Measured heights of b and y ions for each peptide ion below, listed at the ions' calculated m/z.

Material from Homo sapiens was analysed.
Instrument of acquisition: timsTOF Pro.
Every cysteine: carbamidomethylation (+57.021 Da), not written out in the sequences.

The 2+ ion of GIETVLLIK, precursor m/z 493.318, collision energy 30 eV
260.197	290	y2
373.281	220	y3
401.203	270	b4
486.365	784	y4
585.433	355	y5
686.481	425	y6
815.524	999	y7

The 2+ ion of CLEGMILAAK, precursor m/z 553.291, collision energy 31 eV
218.150	642	y2
274.122	904	b2
289.187	654	y3
402.271	738	y4
460.186	262	b4
515.355	583	y5
591.227	119	b5
646.396	535	y6
703.417	999	y7
832.460	904	y8
945.544	963	y9

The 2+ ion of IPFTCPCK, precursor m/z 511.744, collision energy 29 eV
211.144	876	b2
404.196	999	y3
564.227	824	y4
665.275	844	y5
812.343	433	y6
876.374	484	b7
909.396	227	y7

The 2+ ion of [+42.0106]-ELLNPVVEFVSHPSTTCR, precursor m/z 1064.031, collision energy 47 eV
285.145	999	b2
335.150	879	y2
398.229	716	b3
436.197	984	y3
512.271	790	b4
537.245	671	y4
708.393	537	b6
721.330	790	y6
807.461	820	b7
858.389	984	y7
936.504	432	b8
945.421	611	y8
1044.489	671	y9
1083.572	611	b9
1191.557	179	y10
1320.600	149	y11
1419.669	865	y12
1590.816	149	b14

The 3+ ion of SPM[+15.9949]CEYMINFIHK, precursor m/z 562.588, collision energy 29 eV
284.172	410	y2
329.687	690	y5++
332.127	314	b3
386.229	500	y6++
397.256	483	y3
451.749	180	y7++
492.158	331	b4
544.324	999	y4
621.201	746	b5
658.367	853	y5
677.818	247	y10++
751.335	449	y11++
770.325	348	b12++
771.451	483	y6
784.264	443	b6
799.862	320	y12++
902.492	62	y7
915.305	67	b7
1065.555	286	y8
1142.432	146	b9

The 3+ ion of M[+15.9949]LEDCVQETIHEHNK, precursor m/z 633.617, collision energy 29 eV
261.127	488	b2
261.156	602	y2
390.169	831	b3
398.215	671	y3
439.728	343	y7++
504.249	465	y8++
505.196	397	b4
527.257	854	y4
568.278	351	y9++
617.812	999	y10++
664.316	823	y5
665.227	701	b5
697.828	435	y11++
755.341	343	y12++
764.295	160	b6
777.400	442	y6
819.848	694	b13++
819.862	663	y13++
876.404	717	y14++
878.448	503	y7
892.354	267	b7
1007.490	275	y8
1135.549	458	y9
1509.675	229	y12

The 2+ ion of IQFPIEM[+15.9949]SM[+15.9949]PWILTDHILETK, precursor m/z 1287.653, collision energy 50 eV
242.150	189	b2
389.218	283	b3
490.287	999	y4
855.457	330	y7
875.433	283	b7
956.505	415	y8
962.465	377	b8
1109.501	94	b9
1465.805	236	y12

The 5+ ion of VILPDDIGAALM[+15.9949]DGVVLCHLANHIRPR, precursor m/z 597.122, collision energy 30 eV
213.160	999	b2
326.244	453	b3
432.252	628	y7++
488.794	587	y8++
538.324	556	b5
541.357	546	y4
557.323	350	y9++
637.338	669	y10++
653.350	412	b6
693.880	876	y11++
743.415	484	y12++
792.459	628	y6
792.949	577	y13++
821.460	711	y14++
823.456	443	b8
878.973	515	y15++
894.493	649	b9
952.491	412	y16++
965.530	443	b10

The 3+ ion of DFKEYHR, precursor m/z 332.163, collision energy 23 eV
366.693	592	y5++
475.241	999	y3
520.240	289	b4
604.284	736	y4
732.379	946	y5

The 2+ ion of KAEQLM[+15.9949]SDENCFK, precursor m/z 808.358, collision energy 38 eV
329.182	813	b3
454.212	118	y3
568.255	470	y4
570.325	999	b5
697.297	274	y5
717.360	431	b6
804.392	705	b7
812.324	539	y6
899.356	617	y7
919.419	548	b8
1046.392	304	y8
1048.462	353	b9
1159.476	539	y9
1162.505	500	b10
1322.535	245	b11
1416.577	539	y11
1487.614	382	y12